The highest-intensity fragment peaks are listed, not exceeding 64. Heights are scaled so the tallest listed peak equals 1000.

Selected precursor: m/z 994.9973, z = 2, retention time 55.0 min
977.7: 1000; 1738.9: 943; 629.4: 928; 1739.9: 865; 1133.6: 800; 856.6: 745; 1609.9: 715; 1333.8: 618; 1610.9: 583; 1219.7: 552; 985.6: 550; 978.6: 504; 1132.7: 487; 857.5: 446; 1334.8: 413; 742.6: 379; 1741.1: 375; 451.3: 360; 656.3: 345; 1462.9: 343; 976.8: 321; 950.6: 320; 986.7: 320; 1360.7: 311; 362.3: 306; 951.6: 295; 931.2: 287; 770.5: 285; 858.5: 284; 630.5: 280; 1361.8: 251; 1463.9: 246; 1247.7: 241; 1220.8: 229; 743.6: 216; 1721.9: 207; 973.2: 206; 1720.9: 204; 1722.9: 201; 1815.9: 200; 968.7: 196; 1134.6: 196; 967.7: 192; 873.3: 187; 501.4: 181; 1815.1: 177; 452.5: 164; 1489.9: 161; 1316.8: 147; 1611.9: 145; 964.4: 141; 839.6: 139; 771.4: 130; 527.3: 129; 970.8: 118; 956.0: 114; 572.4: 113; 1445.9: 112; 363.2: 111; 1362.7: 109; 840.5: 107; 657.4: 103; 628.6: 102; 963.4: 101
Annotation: 501.4 y4; 572.4 y5 +A; 629.4 y6 +G; 742.6 y7 +L; 856.6 y8 +N; 985.6 y9 +E; 1132.7 y10 +F; 1219.7 y11 +S; 1333.8 y12 +N; 1462.9 y13 +E; 1609.9 y14 +F; 1738.9 y15 +E; 527.3 b4; 656.3 b5 +E; 770.5 b6 +N; 1133.6 b9 +SFE; 1247.7 b10 +N; 1360.7 b11 +L; 1815.1 b16; 967.7 y9-H2O; 1316.8 y12-NH3; 1720.9 y15-H2O; 362.3 b3-H2O; 839.6 y8-NH3 or b7-H2O; 630.5 y6 iso1; 657.4 b5 iso1; 743.6 y7 iso1; 771.4 b6 iso1; 986.7 y9 iso1; 1134.6 b9 iso1; 1220.8 y11 iso1; 1334.8 y12 iso1; 1361.8 b11 iso1; 1463.9 y13 iso1; 1610.9 y14 iso1; 1739.9 y15 iso1; 1815.9 b16 iso1
Proposed peptides:
  HIEFENSFENLGANLVR (confidence 99%)
Molecular formula: C88H133N25O28; Mass error: +2.4 ppm; Matched intensity: 68%; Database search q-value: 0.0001; Source protein: Chaperonin Hsp60, mitochondrial, putative (Tb11.01.6680, Q381T1); Protein's organism: Trypanosoma brucei; Order taken from the database: H1-I2, N14-V16

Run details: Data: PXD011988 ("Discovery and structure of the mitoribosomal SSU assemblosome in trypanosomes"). Organism: Trypanosoma brucei brucei TREU927. Digested with trypsin. Acquisition instrument: LTQ Orbitrap Elite. Fragment masses are of low resolution, good to about 0.5 m/z.